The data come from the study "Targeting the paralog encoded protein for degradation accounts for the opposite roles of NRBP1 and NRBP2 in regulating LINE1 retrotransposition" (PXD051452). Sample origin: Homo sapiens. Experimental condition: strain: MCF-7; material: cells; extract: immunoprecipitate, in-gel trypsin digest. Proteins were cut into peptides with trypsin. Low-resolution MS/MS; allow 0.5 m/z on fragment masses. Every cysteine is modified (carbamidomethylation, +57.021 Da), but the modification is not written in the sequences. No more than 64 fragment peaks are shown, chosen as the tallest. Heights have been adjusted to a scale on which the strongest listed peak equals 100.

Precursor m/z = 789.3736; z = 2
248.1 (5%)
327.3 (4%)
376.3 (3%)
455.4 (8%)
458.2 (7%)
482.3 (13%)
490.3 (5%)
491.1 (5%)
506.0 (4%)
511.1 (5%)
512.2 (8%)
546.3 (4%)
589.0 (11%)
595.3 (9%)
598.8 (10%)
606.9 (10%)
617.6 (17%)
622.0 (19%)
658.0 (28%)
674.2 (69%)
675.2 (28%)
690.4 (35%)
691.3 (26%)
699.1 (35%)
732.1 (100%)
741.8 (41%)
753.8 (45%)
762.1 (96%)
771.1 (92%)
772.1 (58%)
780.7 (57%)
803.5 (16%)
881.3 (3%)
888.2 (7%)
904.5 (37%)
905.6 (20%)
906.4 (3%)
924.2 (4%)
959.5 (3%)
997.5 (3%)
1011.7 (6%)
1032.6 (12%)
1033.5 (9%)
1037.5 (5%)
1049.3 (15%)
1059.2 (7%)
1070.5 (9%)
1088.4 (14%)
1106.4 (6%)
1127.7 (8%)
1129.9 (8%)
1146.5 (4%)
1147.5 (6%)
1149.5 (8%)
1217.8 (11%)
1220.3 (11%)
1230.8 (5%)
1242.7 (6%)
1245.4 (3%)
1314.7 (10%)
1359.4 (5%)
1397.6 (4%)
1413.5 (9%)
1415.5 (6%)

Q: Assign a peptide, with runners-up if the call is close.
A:
1) DDSNNKTLAEQNTK 0.99

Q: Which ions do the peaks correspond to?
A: y2 at 248.1 | y4 at 490.3 | b5 at 546.3 | y11-H2O^2 at 622.0 | b6 at 674.2 | b6 isotope at 675.2 | y6 at 690.4 | y13^2 at 732.1 | p-H2O^2 at 780.7 | y7 at 803.5 | y8 at 904.5 | y8 isotope at 905.6 | b9 at 959.5 | y9 at 1032.6 | y9 isotope at 1033.5 | b10-H2O at 1070.5 | b10 at 1088.4 | y10 at 1146.5 | y11-H2O at 1242.7 | b13-H2O at 1413.5

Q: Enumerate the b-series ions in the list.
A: b5, b6, b9 and b10.